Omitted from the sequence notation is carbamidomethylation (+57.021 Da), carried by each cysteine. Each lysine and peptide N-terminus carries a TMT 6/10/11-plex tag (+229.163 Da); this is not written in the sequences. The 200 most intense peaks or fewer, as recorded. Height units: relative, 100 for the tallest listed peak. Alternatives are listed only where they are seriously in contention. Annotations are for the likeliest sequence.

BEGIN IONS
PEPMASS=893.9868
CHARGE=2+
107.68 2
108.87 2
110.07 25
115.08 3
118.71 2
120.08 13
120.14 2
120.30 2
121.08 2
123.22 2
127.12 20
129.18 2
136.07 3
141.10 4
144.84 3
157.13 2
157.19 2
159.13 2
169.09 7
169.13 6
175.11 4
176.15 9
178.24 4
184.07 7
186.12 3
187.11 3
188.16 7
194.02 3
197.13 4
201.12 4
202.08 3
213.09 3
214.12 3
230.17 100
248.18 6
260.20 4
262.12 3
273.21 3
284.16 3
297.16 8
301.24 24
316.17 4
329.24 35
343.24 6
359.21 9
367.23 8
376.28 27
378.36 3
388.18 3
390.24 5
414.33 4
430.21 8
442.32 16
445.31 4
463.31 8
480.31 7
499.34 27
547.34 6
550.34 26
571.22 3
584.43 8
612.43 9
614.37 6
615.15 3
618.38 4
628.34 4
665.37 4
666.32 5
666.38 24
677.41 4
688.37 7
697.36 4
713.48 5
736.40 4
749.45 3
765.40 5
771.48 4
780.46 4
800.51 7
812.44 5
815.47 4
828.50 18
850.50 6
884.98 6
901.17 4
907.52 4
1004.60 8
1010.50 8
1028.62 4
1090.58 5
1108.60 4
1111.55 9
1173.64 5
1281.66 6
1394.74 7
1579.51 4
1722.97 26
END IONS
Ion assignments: reporter at 127.12 | cleaved tag at 230.17 | a1 at 301.24 | b1 at 329.24 | y1 at 376.28 | a2 at 414.33 | b2 at 442.32 | y2 at 463.31 | b3 at 499.34 | y3 at 550.34 | a4 at 584.43 | b4 at 612.43 | y4 at 665.37 | b5 at 713.48 | a6 at 800.51 | y5 at 812.44 | b6 at 828.50 | prec-H2O^2+ at 884.98 | y7-CH4SO at 1010.50 | y8-CH4SO at 1111.55 | b9-CH4SO at 1173.64 | y10-CH4SO at 1281.66 | y11-CH4SO at 1394.74
Top candidate: VLGITDM(+15.99)FDSSK (99%)
PTMs: oxidation on M7
Elemental formula: C73[13C]8H133N15[15N]2O25S
Backbone bonds with an ion: 11 of 11
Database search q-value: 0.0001
Precursor neutral mass: 1785.959 Da
Order not shown by the fragments: none

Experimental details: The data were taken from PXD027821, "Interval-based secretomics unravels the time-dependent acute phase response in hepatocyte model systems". Sample origin: Homo sapiens. Experimental condition: material: secretome (cell culture supernatant). Proteins were cut into peptides with trypsin. Mass spectrometer used: Q Exactive.